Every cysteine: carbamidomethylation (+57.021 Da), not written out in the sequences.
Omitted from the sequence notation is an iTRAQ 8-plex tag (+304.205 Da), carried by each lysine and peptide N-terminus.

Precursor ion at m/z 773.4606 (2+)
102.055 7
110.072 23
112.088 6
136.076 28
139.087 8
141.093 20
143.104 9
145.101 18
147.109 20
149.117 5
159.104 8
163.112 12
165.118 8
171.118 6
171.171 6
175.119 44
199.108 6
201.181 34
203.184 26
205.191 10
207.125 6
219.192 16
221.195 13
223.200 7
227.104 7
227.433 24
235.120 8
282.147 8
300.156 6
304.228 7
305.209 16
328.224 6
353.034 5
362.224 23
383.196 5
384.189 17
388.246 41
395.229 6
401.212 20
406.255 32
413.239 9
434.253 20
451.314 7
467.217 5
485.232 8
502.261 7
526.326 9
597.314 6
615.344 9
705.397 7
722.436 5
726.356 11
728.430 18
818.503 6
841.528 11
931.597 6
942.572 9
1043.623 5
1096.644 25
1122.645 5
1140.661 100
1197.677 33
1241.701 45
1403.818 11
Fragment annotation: immonium E 102.055, immonium R-NH3 112.088, y1 175.119, internal PTT 300.156, internal TIL 328.224, y3-NH3 384.189, y3 401.212, b1 406.255, internal PTTI 413.239, y4-NH3 485.232, y4 502.261, internal PTTIL 526.326, y5 615.344, b4 705.397, y6 728.430, b5 818.503, y7 841.528, y8 942.572, y9 1043.623, y10-H2O 1122.645, y10 1140.661
Interpretation: TPTTILLTPER (99%)
Modifications: only the fixed ones; Elemental formula: C62[13C]7H120N17[15N]O21; Theoretical neutral mass: 1544.9081 Da; Precursor mass error: -0.9 ppm; Cleavages seen: 9 of 10; Observed mass: 1544.907 Da; Order not shown by the fragments: P9-E10

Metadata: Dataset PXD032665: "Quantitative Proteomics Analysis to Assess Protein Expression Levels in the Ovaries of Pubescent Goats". organism=Capra hircus. Experimental condition: strain: Anhui white goat; material: ovary; itraq mix: prepubertal and pubertal ovaries. Digestion protease: trypsin. The spectra were recorded on Q Exactive HF.